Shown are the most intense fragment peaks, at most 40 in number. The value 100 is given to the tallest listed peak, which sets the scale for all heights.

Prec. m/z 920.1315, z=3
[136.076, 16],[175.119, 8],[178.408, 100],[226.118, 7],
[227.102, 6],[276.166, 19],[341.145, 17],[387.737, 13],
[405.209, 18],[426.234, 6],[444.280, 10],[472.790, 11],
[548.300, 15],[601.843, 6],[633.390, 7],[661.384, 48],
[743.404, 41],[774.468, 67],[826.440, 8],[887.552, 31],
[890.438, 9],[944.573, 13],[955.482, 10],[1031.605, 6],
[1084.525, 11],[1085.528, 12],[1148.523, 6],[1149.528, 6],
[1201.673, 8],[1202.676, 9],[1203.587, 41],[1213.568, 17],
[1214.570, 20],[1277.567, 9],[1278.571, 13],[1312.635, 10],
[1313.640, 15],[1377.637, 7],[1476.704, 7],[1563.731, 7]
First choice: [+304.2071]-ENLLIGSTSYVEEEM[+15.9949]PQIETR
Chance of being right: 99%
Mods: a TMTpro tag on the N-terminus and oxidation on M15
Calculated monoisotopic mass: 2757.3703 Da
Precursor mass error: +0.8 ppm
Share of listed intensity explained: 66%
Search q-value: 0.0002
Protein: Protein ECT2 (ECT2, Q9H8V3)
Residues: 32-52
Precursor neutral mass: 2757.373 Da
Residues the ladder does not order: E1-N2, T8-V11, P16-I18
Fragment matches:
  136.076 imm. Y
  175.119 y1
  226.118 internal-PQ
  276.166 y2
  405.209 y3
  548.300 b2
  633.390 a3
  661.384 b3
  743.404 y6
  774.468 b4
  826.440 y7-CH4SO
  887.552 b5
  890.438 y7
  944.573 b6
  955.482 y8-CH4SO
  1031.605 b7
  1084.525 y9-CH4SO
  1085.528 y9-CH4SO iso1
  1148.523 y9
  1149.528 y9 iso1
  1201.673 b9-H2O
  1202.676 b9-H2O iso1
  1213.568 y10-CH4SO
  1214.570 y10-CH4SO iso1
  1277.567 y10
  1278.571 y10 iso1
  1312.635 y11-CH4SO
  1313.640 y11-CH4SO iso1

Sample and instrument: The sample originates from Homo sapiens. The digest was prepared with trypsin. Acquisition details: instrument Orbitrap Fusion Lumos, fragmentation HCD.